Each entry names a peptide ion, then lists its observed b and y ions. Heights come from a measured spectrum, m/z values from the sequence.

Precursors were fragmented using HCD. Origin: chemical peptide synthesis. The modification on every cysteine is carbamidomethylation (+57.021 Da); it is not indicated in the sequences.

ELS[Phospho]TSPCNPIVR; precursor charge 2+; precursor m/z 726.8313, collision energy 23
855.451|999 y7+;
484.324|240 y4+;
942.483|220 y8+;
428.229|150 y7++;
175.119|130 y1+;
274.187|70 y2+;
471.745|60 y8++;
598.367|60 y5+;
758.398|60 y6+;
1043.530|60 y9+;
605.768|50 y10++;
1210.529|50 y10+;
243.134|40 b2+;
598.212|40 b5+;
410.132|30 b3+;
662.310|30 y11++

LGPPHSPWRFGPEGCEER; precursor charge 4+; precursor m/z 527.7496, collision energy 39
920.913|999 y15++;
803.857|679 y13++;
760.341|669 y12++;
175.119|430 y1+;
872.386|350 y14++;
304.162|320 y2+;
650.256|220 y5+;
171.113|200 b2+;
433.204|120 y3+;
646.629|110 y16+++;
711.815|100 y11++;
1080.442|100 y9+;
581.927|90 y14+++;
593.235|90 y4+;
933.373|90 y8+;
268.166|70 b3+;
758.378|60 b14++;
588.309|50 b10++;
616.820|50 b11++;
589.309|40 b6+;
686.362|40 b7+

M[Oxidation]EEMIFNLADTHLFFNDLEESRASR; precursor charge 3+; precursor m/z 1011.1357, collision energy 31
1191.577|999 y20++;
911.448|779 y15++;
1004.480|626 y17++;
1118.043|626 y19++;
1061.022|362 y18++;
537.168|318 b4+;
968.961|263 y16++;
1248.119|263 y21++;
947.490|220 y8+;
735.852|198 y12++;
277.085|165 b2+;
474.249|154 y8++;
175.119|99 y1+;
705.364|99 y6+;
860.924|99 y14++;
406.128|88 b3+;
662.318|77 y11++;
576.321|66 y5+;
588.784|66 y10++;
650.252|66 b5+;
333.188|44 y3+;
792.394|44 y13++;
288.664|33 y5++;
1062.517|33 y9+

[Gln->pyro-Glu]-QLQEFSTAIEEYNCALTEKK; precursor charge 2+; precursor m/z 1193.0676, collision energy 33
482.225|999 b4+;
353.182|759 b3+;
629.293|440 b5+;
1384.641|290 y11+;
505.298|170 y4+;
1497.725|170 y12+;
1126.556|140 y9+;
1255.599|130 y10+;
1568.762|130 y13+;
618.382|100 y5+;
716.325|100 b6+;
963.493|100 y8+;
1756.842|100 y15+;
275.208|90 y2+;
849.450|80 y7+;
689.419|70 y6+;
1669.810|70 y14+;
225.123|50 b2+;
404.250|50 y3+;
147.113|30 y1+;
878.925|30 y15++;
952.459|30 y16++;
835.409|20 y14++;
888.410|20 b8+;
1001.494|20 b9+;
1903.911|20 y16+;
692.824|10 y11++;
749.366|10 y12++;
784.885|10 y13++

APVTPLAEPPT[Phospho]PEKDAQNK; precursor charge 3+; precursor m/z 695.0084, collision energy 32
652.798|999 y11++;
169.097|699 b2+;
369.213|629 b4+;
857.906|609 y15++;
929.469|579 y8+;
268.166|420 b3+;
1304.588|420 y11+;
465.238|340 y8++;
460.251|290 y4+;
261.156|220 y2+;
147.113|190 y1+;
703.373|170 y6+;
779.430|160 b8+;
575.278|140 y5+;
908.430|140 y16++;
752.838|80 y13++;
389.214|70 y3+;
579.350|60 b6+

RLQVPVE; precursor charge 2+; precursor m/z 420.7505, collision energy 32
497.319|999 b4+;
148.060|290 y1+;
398.251|290 b3+;
693.441|170 b6+;
344.182|80 y3+;
247.129|40 y2+;
270.192|30 b2+;
594.372|30 b5+;
249.163|10 b4++

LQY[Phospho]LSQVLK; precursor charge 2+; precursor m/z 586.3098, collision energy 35
930.470|999 y7+;
260.197|709 y2+;
574.356|649 y5+;
147.113|639 y1+;
242.150|589 b2+;
485.180|559 b3+;
687.440|430 y6+;
359.265|400 y3+;
487.324|190 y4+;
598.264|150 b4+;
529.768|80 y8++;
685.296|80 b5+;
813.354|80 b6+;
1058.528|70 y8+